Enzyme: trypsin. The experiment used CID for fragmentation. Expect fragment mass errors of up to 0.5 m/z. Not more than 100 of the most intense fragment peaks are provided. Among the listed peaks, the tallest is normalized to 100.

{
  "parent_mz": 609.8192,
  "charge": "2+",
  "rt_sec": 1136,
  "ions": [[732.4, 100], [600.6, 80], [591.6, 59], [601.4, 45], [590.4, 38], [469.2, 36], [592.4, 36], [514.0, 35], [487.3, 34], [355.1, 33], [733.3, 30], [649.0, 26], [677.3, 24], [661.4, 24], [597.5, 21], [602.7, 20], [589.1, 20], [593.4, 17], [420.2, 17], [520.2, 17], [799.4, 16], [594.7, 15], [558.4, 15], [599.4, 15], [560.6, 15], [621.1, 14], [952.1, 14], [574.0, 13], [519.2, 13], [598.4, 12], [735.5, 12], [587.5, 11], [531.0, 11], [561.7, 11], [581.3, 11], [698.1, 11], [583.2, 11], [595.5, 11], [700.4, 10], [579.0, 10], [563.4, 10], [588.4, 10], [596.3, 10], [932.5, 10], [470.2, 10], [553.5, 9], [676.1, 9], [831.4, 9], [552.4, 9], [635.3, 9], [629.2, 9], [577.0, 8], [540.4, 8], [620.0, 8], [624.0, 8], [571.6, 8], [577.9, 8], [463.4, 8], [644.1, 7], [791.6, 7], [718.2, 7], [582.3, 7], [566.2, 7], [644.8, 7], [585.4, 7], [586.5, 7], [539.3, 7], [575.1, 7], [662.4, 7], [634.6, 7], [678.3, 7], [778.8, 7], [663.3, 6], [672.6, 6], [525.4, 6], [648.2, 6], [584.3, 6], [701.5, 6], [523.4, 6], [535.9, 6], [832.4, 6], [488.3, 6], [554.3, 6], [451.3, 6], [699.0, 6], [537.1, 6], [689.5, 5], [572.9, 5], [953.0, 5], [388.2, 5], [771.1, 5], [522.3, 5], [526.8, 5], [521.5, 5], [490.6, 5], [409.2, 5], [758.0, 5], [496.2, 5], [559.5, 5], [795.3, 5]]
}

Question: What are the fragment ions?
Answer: 420.2 = y4+; 519.2 = y5+; 590.4 = y6+; 661.4 = y7+; 732.4 = y8+; 831.4 = y9+; 932.5 = y10+; 531.0 = y11++; 388.2 = b4+; 487.3 = b5+; 700.4 = b8+; 799.4 = b9+; 469.2 = b5-H2O+; 540.4 = b6-H2O+; 600.6 = p-H2O++; 488.3 = b5+ isotope; 662.4 = y7+ isotope; 701.5 = b8+ isotope; 733.3 = y8+ isotope; 832.4 = y9+ isotope

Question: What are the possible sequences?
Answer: ASQTVAAAVDTGK
How sure: firm, 99%

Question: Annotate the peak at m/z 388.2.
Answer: That peak, m/z 388.2, is b4+: the first 4 residues (ASQT), charge 1+.

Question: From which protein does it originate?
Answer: Uncharacterized protein (CHLRE_09g409850v5, A8J4M0), residues 98 to 110.

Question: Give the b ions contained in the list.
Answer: b4, b5, b8 and b9.

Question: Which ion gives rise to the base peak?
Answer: mz=732.4; ion=y8+; description=the last 8 residues (AAAVDTGK), charge 1+